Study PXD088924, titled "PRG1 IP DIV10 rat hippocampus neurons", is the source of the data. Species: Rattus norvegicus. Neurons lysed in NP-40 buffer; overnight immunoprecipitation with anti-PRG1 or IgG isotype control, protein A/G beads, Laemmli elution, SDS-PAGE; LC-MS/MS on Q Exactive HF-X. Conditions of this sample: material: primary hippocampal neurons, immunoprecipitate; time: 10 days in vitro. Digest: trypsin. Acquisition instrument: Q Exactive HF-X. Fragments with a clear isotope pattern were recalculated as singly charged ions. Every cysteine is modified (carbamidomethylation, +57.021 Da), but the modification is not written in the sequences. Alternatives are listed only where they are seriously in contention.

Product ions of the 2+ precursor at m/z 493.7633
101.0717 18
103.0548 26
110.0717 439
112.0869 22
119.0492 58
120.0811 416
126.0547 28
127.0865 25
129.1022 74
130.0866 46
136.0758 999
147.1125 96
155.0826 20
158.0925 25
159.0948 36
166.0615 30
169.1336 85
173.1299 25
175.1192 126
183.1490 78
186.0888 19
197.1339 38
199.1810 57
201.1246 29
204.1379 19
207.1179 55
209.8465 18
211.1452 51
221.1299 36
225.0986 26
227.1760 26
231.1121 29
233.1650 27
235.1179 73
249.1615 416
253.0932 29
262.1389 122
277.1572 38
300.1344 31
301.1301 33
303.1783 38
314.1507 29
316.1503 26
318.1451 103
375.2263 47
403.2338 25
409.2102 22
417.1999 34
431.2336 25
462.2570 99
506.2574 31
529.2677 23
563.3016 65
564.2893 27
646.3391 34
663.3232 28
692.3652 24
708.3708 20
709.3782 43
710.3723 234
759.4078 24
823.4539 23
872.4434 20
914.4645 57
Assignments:
120.0811,F immonium
129.1022,y1-H2O
130.0866,y1-NH3
136.0758,Y immonium
147.1125,y1
173.1299,int SL-CO
201.1246,int SL
249.1615,a2
262.1389,y2
277.1572,b2
316.1503,int SLD
375.2263,y3
417.1999,int TSLD
462.2570,y4
563.3016,y5
692.3652,y6-H2O
710.3723,y6
823.4539,y7
Best candidate: YIFTSLDK [99%]
Mods: none | Precursor mass error: -0.0 ppm | Bond coverage: 7 of 7 | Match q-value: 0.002 | Observed mass: 985.512 Da